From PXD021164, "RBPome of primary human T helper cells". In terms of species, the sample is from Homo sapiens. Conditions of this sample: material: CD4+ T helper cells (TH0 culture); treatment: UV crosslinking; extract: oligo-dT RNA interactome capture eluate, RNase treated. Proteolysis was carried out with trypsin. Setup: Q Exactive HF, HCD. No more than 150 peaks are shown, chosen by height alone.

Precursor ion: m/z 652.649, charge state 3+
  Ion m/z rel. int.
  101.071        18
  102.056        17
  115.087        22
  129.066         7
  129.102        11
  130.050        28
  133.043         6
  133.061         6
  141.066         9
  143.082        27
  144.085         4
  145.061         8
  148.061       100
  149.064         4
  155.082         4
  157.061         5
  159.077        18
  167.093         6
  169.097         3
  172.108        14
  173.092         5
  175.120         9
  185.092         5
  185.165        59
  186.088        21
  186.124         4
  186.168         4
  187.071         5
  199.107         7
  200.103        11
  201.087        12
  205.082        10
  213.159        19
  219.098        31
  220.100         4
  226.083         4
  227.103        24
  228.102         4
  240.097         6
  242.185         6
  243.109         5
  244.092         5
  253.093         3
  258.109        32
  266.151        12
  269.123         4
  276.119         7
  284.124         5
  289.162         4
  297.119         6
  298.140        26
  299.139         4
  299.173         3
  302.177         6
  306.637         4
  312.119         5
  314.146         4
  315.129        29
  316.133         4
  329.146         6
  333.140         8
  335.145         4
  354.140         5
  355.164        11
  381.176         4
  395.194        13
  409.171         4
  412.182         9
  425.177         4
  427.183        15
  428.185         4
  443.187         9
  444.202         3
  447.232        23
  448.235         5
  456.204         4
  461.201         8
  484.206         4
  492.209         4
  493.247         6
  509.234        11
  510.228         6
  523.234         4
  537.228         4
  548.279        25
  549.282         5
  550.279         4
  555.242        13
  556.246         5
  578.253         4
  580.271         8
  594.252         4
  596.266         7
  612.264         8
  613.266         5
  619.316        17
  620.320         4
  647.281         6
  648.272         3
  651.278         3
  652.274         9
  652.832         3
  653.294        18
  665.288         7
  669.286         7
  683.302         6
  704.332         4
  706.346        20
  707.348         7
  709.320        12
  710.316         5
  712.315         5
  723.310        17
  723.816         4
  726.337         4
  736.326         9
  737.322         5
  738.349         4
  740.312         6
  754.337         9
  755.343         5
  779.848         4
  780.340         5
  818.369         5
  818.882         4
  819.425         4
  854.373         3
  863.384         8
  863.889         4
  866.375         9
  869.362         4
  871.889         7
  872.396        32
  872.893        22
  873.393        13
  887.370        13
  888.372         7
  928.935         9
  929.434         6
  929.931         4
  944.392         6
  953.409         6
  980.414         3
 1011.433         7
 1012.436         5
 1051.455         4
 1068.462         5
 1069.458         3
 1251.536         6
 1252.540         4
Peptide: VLGQLH[Carbamidomethyl]GGPSSC[Carbamidomethyl]SATGTNR
Match probability: 70%
Neutral mass: 1954.925 Da
Peak identities: Q immonium = 101.071 | C(cam) immonium = 133.043 | y1 = 175.120 | a2 = 185.165 | a2 isotope = 186.168 | b2 = 213.159 | a3 = 242.185 | y2 = 289.162 | int. LGQ = 299.173 | int. GPSS = 329.146 | y8-NH3^2 = 425.177 | y4 = 447.232 | y4 isotope = 448.235 | int. GQLH[Carbamidomethyl] = 493.247 | y5 = 548.279 | y5 isotope = 549.282 | y6 = 619.316 | y6 isotope = 620.320 | y7 = 706.346 | y7 isotope = 707.348 | y14^2 = 723.310 | y14^2 isotope = 723.816 | y15^2 = 779.848 | y17-H2O^2 = 863.384 | y17-H2O^2 isotope = 863.889 | y8 = 866.375 | y17^2 = 872.396 | y17^2 isotope = 872.893 | y17^2 2nd isotope = 873.393 | y18^2 = 928.935 | y18^2 isotope = 929.434 | y18^2 2nd isotope = 929.931 | y9 = 953.409 | y13 = 1251.536 | y13 isotope = 1252.540